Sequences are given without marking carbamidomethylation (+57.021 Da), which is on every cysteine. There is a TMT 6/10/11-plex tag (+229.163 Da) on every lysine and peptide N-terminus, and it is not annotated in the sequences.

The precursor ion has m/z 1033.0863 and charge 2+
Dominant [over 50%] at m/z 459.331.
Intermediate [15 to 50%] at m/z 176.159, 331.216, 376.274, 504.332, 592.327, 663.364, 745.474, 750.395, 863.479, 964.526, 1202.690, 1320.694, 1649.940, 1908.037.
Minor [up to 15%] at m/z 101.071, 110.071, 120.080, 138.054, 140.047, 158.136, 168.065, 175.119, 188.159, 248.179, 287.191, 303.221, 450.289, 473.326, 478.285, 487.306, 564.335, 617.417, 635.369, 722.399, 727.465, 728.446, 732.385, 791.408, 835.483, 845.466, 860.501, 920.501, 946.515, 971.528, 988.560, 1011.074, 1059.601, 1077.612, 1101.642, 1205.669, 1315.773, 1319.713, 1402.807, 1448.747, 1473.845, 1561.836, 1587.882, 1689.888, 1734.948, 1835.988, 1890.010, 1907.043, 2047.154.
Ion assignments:
101.071 imm(Q)
120.080 imm(F)
303.221 a1
331.216 b1
376.274 y1
450.289 a2
478.285 b2
487.306 y2-NH3
504.332 y2
564.335 a3
592.327 b3
617.417 y3
635.369 a4
663.364 b4
722.399 a5
727.465 y4-H2O
728.446 y4-NH3
732.385 b5-H2O
745.474 y4
750.395 b5
835.483 a6
845.466 b6-H2O
860.501 y5
863.479 b6
946.515 b7-H2O
964.526 b7
971.528 y6-NH3
988.560 y6
1059.601 b8-H2O
1077.612 b8
1101.642 y7
1202.690 y8
1205.669 b9
1315.773 y9
1320.694 b10
1402.807 y10
1448.747 b11
1473.845 y11
1561.836 b12
1587.882 y12
1689.888 b13
1734.948 y13
ID: TFNASLTLQDQLQK
Chance of being right: 99%
Modified residues: only the fixed ones | Chemical formula: C86[13C]8H155N21[15N]2O28 | Error: -2.0 ppm | Explained intensity: 65% | Backbone bonds with an ion: 13 of 13 | Source protein: DNA topoisomerase I (NEMVEDRAFT_v1g122680, A7SLG4) | Position in protein: 328-341 | Species: Nematostella vectensis | Order taken from the database: none

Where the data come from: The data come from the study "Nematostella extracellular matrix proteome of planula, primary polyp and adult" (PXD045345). The material is from Nematostella vectensis. Recorded for this sample: material: decellularized mesoglea (extracellular matrix). Digest: trypsin. Recorded on Q Exactive.